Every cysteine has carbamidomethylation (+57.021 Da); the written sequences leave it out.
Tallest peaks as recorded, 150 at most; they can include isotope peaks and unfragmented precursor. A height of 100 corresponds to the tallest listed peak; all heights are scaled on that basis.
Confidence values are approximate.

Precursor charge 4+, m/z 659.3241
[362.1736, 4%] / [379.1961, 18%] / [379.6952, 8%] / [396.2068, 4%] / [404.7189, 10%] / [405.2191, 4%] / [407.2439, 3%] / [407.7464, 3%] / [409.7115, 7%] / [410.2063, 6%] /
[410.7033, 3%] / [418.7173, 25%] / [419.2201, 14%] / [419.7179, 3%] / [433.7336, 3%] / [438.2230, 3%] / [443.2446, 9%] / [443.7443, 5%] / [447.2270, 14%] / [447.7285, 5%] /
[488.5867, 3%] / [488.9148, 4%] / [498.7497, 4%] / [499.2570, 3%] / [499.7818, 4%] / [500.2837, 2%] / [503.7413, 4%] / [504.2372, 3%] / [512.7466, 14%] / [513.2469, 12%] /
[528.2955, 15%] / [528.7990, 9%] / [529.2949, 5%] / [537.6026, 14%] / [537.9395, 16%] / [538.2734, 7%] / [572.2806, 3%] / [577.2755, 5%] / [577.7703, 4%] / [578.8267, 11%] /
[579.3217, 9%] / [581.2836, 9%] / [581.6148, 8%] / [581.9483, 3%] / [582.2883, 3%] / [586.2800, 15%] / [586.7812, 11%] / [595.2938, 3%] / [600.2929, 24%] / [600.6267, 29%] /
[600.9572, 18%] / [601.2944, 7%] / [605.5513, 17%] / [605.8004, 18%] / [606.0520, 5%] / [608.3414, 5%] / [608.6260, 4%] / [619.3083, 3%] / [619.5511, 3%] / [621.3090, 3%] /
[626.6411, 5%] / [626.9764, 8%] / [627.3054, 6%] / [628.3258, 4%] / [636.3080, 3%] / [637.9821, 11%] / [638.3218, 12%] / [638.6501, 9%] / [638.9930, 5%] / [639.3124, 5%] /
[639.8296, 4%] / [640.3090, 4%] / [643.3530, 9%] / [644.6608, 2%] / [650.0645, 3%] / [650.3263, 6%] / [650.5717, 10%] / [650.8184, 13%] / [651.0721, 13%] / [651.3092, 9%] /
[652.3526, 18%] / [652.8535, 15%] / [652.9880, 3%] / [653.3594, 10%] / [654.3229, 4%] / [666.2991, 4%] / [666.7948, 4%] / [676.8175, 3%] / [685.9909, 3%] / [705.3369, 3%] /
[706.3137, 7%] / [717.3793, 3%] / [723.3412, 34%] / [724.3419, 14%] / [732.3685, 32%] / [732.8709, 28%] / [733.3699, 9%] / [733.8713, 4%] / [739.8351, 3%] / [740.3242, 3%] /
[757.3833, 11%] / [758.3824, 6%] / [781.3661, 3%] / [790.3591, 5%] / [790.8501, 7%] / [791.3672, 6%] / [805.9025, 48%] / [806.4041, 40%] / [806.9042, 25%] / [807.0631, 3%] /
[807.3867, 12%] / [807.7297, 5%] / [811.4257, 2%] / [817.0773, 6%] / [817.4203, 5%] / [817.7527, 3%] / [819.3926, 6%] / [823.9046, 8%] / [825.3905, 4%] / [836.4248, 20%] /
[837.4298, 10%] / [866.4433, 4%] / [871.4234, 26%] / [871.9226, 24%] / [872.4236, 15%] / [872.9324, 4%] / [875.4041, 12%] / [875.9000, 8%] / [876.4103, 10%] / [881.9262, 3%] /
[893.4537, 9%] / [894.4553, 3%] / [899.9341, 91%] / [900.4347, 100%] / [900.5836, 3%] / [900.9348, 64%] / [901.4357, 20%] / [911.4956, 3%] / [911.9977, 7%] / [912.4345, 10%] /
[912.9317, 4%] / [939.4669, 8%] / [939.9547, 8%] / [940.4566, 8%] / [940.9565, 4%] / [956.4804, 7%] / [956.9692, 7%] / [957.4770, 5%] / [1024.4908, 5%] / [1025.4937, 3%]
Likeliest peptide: QHITDQIGMFCFTGLKPEQVER (0.99)
Modified residues: only the fixed ones | Precursor error: -2.2 ppm | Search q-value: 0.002 | Order not shown by the fragments: Q1-D5, P17-R22
Ions assigned:
- y15²⁺ M+1, 900.4347
- y15²⁺, 899.9341
- y15²⁺ M+2, 900.9348
- y13²⁺, 805.9025
- y13²⁺ M+1, 806.4041
- b6, 723.3412
- y12²⁺, 732.3685
- y15³⁺ M+1, 600.6267
- y12²⁺ M+1, 732.8709
- y14²⁺, 871.4234
- b7²⁺, 418.7173
- y13²⁺ M+2, 806.9042
- y15³⁺, 600.2929
- y14²⁺ M+1, 871.9226
- b7, 836.4248
- y15²⁺ M+3, 901.4357
- y11²⁺, 652.3526
- y6²⁺, 379.1961
- y15³⁺ M+2, 600.9572
- y13³⁺ M+1, 537.9395
- y11²⁺ M+1, 652.8535
- y14²⁺ M+2, 872.4236
- b10²⁺, 586.2800
- y9²⁺, 528.2955
- b7²⁺ M+1, 419.2201
- b8²⁺, 447.2270
- y13³⁺, 537.6026
- b9²⁺, 512.7466
- b6 M+1, 724.3419
- y16³⁺ M+1, 638.3218
- b9²⁺ M+1, 513.2469
- b15²⁺, 875.4041
- b10²⁺ M+1, 586.7812
- y16³⁺, 637.9821
- y6, 757.3833
- y10²⁺, 578.8267
- y11²⁺ M+2, 653.3594
- b7 M+1, 837.4298
- y14³⁺, 581.2836
- y9²⁺ M+1, 528.7990
- y12²⁺ M+2, 733.3699
- b8, 893.4537
- y11-H2O²⁺, 643.3530
- y7²⁺, 443.2446
- y6²⁺ M+1, 379.6952
- b16³⁺ M+1, 626.9764
- b15²⁺ M+1, 875.9000
- b16²⁺, 939.4669
- y14³⁺ M+1, 581.6148
- y13³⁺ M+2, 538.2734
- y15³⁺ M+3, 601.2944
- b7-H2O²⁺, 409.7115
- y16²⁺, 956.4804
- b6-NH3, 706.3137
- b7-NH3²⁺, 410.2063
- y6 M+1, 758.3824
- b7-NH3, 819.3926
- b16³⁺ M+2, 627.3054
- b13²⁺, 790.3591
- b9, 1024.4908
- y7²⁺ M+1, 443.7443
- b5-H2O, 577.2755
- b8²⁺ M+1, 447.7285
- b16³⁺, 626.6411
- y12²⁺ M+3, 733.8713
- b11²⁺ M+1, 666.7948
- b9-H2O²⁺, 503.7413
- b11²⁺, 666.2991
- y8²⁺, 499.7818
- y14²⁺ M+3, 872.9324
- b6²⁺, 362.1736
- b8 M+1, 894.4553
- y14³⁺ M+3, 582.2883
- b6-H2O, 705.3369
- b7²⁺ M+2, 419.7179
- b9 M+1, 1025.4937
- b8-H2O²⁺, 438.2230
- b5, 595.2938
- y12³⁺, 488.5867
- y14³⁺ M+2, 581.9483
- b12²⁺, 739.8351
- y8²⁺ M+1, 500.2837

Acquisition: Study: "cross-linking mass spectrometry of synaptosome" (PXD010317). Sample from Mus musculus. Sample conditions: run type: fraction series; strain: C57BL/6; material: hippocampus; extract: synaptosome fraction; treatment: DSSO cross-linking; fraction: SCX fraction 18. Peptides were produced with trypsin as the protease. The instrument was LTQ Orbitrap Elite, and the fragmentation method was CID.